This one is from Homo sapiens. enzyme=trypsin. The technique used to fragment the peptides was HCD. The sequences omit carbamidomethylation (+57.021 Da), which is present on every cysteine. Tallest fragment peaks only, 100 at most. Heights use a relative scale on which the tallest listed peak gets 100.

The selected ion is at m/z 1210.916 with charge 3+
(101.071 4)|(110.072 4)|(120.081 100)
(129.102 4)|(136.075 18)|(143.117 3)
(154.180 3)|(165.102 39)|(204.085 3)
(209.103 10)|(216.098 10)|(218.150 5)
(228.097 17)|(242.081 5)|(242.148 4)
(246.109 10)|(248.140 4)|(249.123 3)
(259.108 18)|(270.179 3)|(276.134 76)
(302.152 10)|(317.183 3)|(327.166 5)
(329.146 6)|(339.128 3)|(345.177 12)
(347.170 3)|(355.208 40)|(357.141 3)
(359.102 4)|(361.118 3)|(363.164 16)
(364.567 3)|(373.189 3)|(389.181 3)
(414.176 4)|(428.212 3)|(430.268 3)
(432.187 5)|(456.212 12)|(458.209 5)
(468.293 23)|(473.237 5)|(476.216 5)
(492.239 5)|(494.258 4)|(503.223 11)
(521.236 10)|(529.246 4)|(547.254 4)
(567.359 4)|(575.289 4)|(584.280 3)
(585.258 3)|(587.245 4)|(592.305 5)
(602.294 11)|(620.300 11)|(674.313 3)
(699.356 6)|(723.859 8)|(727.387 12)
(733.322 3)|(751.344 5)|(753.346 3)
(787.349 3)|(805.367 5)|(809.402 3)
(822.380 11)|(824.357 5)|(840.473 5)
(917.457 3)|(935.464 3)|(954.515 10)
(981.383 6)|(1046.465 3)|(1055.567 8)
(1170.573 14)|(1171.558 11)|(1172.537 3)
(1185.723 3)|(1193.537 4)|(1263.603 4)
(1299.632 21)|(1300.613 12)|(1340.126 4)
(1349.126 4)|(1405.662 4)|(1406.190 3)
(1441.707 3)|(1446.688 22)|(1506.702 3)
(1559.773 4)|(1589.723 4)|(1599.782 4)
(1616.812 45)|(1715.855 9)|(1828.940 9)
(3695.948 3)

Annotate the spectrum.
y2 = 218.150 | y3 = 355.208 | y4 = 468.293 | y5 = 567.359 | y6 = 727.387 | y7 = 840.473 | y8 = 954.515 | y9 = 1055.567 | y10 = 1170.573 | y11 = 1299.632 | y12 = 1446.688 | y12(2+) = 723.859 | y13 = 1559.773 | y14 = 1616.812 | y15 = 1715.855 | y16 = 1828.940 | b2 = 276.134 | b3 = 363.164 | b5 = 521.236 | b6 = 620.300 | b7 = 751.344 | b8 = 822.380 | b9 = 935.464 | b12 = 1263.603 | y1-H2O = 129.102 | y14-NH3 = 1599.782 | y23-NH3(2+) = 1340.126 | b2-NH3 = 259.108 | b4-H2O = 432.187 | b5-H2O = 503.223 | b6-H2O = 602.294 | b7-H2O = 733.322 | b8-NH3 = 805.367 | b9-H2O = 917.457 | a2 = 248.140 | a6 = 592.305 | internal HA = 209.103 | internal QS = 216.098 | internal SSA-H2O = 228.097 | internal LQ = 242.148 | internal SSA = 246.109 | internal LVG = 270.179 | internal AVM = 302.152 | internal QEA = 329.146 | internal SSAV = 345.177 | internal EAC = 361.118 | internal LCV = 373.189 | internal SAVM = 389.181 | immonium Q = 101.071 | immonium H = 110.072 | immonium F = 120.081 | immonium Y = 136.075

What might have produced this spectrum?
* FQSSAVMALQEACESYLVGLFEDTNLCVIHAK	very strong